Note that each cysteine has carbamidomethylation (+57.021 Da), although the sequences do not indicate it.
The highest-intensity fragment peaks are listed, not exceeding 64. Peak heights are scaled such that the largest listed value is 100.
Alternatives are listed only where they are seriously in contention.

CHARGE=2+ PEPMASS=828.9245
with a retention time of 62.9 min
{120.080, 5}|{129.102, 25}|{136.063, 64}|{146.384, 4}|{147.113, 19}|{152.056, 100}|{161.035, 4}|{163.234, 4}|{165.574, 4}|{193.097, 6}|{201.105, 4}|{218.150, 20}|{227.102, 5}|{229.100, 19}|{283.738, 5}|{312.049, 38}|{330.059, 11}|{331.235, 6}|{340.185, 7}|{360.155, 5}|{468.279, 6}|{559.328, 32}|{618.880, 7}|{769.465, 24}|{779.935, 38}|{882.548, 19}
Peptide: [-17.0265]-QQT[+79.9663]PEKLPIPMIAK 99%
Mods: cyclisation to pyroglutamate on the N-terminus and phosphorylation on T3; Theoretical neutral mass: 1655.8358 Da; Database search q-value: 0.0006; Protein's organism: Homo sapiens
Peak identities:
ion	m/z
y1-18	129.102
y1	147.113
y2	218.150
y3	331.235
PEKL internal	468.279
y5	559.328
y7	769.465
precursor-98^2	779.935
y8	882.548

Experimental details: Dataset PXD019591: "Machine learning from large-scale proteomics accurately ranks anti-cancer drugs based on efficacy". Sample from Homo sapiens. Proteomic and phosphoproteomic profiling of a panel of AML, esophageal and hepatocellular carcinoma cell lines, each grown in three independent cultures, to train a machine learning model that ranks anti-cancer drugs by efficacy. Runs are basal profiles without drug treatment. Recorded for this sample: material: cancer cell line. Proteins were proteolysed with trypsin. Acquisition instrument: Q Exactive Plus.